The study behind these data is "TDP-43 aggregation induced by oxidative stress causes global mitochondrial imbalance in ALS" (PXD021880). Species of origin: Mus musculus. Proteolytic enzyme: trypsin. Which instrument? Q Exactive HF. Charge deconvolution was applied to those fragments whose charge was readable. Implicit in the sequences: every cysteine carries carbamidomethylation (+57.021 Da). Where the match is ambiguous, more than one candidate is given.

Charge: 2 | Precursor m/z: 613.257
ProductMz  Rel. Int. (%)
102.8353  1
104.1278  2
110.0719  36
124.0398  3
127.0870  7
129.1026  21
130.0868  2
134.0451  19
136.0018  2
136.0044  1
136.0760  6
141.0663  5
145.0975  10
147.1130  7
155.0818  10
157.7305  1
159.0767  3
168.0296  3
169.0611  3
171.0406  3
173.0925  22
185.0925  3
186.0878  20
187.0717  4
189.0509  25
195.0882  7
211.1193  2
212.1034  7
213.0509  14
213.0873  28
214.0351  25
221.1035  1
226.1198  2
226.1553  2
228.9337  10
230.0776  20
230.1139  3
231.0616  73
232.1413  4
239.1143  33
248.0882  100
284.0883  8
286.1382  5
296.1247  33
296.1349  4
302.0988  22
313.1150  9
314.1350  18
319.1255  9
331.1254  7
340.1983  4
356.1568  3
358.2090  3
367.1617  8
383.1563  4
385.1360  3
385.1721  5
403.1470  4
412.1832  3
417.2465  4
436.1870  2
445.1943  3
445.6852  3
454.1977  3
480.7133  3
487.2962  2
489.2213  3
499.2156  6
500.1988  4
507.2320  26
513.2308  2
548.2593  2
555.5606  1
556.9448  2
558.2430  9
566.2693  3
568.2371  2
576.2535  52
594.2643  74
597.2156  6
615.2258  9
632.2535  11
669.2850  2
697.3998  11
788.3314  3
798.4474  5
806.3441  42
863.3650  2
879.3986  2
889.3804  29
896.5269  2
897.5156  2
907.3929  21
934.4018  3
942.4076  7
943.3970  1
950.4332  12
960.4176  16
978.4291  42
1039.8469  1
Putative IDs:
- HTGPNSPDTAND [near certain]
Modified residues: none; Theoretical neutral mass: 1224.5007 Da; Intensity explained: 76%; Backbone bonds with an ion: 8 of 11; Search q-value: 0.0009; Measured neutral mass: 1224.499 Da; Peptide ends: one end was not made by the enzyme; Order not fixed by the main ion series: H1-T2, P4-N5, P7-D8
Peak assignments: 134.0451 = y1 | 248.0882 = y2 | 319.1255 = y3 | 632.2535 = y6 | 239.1143 = b2 | 296.1349 = b3 | 507.2320 = b5 | 594.2643 = b6 | 806.3441 = b8 | 907.3929 = b9 | 454.1977 = b9++ | 978.4291 = b10 | 230.0776 = y2-H2O | 231.0616 = y2-NH3 | 302.0988 = y3-NH3 | 403.1470 = y4-NH3 | 615.2258 = y6-NH3 | 221.1035 = b2-H2O | 489.2213 = b5-H2O | 576.2535 = b6-H2O | 788.3314 = b8-H2O | 889.3804 = b9-H2O | 445.1943 = b9-H2O++ | 445.6852 = b9-NH3++ | 960.4176 = b10-H2O | 480.7133 = b10-H2O++ | 211.1193 = a2 | 566.2693 = a6 | 879.3986 = a9 | 950.4332 = a10 | 127.0870 = internal-GP-CO | 141.0663 = internal-TG-H2O | 145.0975 = internal-TA-CO | 155.0818 = internal-GP | 159.0767 = internal-TG | 173.0925 = internal-TA | 185.0925 = internal-SP | 186.0878 = internal-AN | 212.1034 = internal-PN | 213.0873 = internal-PD | 296.1247 = internal-PDT-H2O | 314.1350 = internal-PDT | 356.1568 = internal-GPNS | 385.1721 = internal-PDTA | 499.2156 = internal-PDTAN | 110.0719 = imm H